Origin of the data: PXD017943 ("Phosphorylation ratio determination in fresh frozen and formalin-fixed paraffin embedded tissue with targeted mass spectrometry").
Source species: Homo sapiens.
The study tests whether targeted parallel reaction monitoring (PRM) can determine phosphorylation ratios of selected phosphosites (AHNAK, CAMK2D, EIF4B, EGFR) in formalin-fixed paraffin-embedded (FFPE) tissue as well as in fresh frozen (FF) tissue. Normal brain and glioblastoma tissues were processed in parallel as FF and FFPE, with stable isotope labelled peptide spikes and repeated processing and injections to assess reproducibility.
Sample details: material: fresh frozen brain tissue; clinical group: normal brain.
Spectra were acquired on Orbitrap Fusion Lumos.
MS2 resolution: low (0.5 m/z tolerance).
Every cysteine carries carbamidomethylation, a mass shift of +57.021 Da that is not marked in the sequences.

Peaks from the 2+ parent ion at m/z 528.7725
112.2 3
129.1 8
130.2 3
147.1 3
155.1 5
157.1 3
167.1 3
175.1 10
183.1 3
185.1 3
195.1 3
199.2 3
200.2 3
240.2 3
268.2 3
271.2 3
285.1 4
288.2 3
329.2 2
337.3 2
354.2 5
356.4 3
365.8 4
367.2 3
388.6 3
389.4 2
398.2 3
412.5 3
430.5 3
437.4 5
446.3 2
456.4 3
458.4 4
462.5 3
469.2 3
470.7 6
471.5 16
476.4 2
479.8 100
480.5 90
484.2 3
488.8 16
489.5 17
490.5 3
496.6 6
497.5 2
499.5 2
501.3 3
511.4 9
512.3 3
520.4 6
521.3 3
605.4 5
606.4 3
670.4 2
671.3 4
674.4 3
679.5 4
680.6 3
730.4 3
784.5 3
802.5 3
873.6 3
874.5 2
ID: RQS[Phospho]FAVLR
Posterior probability: 90%
Also possible: KRGM[Oxidation]S[Phospho]ILR, 5%
Mass error: +2.6 ppm | Bond coverage: 6 of 7
Annotation under the best match: 479.8: prec-H3PO4++, 175.1: y1+, 129.1: a1+, 605.4: y5+, 354.2: b3-H3PO4+, 458.4: y4+, 671.3: b6-H3PO4+, 285.1: b2+, 501.3: b4-H3PO4+, 268.2: b2-NH3+, 674.4: y6-H3PO4+, 288.2: y2+, 802.5: y7-H3PO4+, 157.1: y1-H2O+, 271.2: y2-NH3+, 606.4: y5+ iso1, 784.5: b7-H3PO4+, 670.4: b5+